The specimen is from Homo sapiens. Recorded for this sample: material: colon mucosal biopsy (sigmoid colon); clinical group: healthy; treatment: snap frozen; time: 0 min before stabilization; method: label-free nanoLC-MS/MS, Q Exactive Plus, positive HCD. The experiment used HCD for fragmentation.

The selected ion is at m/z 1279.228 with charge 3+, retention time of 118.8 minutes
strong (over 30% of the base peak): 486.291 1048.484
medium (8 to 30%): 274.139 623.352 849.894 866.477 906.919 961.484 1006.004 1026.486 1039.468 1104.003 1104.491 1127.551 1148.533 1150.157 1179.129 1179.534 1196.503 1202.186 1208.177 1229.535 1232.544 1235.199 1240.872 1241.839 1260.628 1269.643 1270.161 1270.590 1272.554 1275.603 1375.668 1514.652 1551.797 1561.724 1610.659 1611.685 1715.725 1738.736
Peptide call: LC[+57.0215]GC[+57.0215]YSVSSVLPGC[+57.0215]AQ[+0.9840]PWNHGETFTC[+57.0215]TAAHPELK - weak, 50%; or LC[+57.0215]GC[+57.0215]YSVSSVLPGC[+57.0215]AQPWNHGETFTC[+57.0215]TAAHPELK selected as M+1 - very weak, 35%
Either deamidation, or the instrument picked a heavier isotope.
Precursor neutral mass: 3834.662 Da
Assignments under the best match: y4 = 486.291, y5 +H = 623.352, y8 +TAA = 866.477, y9 +C[+57.0215] = 1026.486, y10 +T = 1127.551, y12 +TF = 1375.668, y14 +GE = 1561.724, y15++ +H = 849.894, y16++ +N = 906.919, y18++ +PW = 1048.484, y20++ +AQ[+0.9840] = 1148.533, b15 = 1611.685, y18-H2O++ = 1039.468, y19-H2O++ = 1104.003, y19-NH3++ = 1104.491, b23-H2O++ = 1272.554, b31-NH3++ = 1715.725, int. SVS = 274.139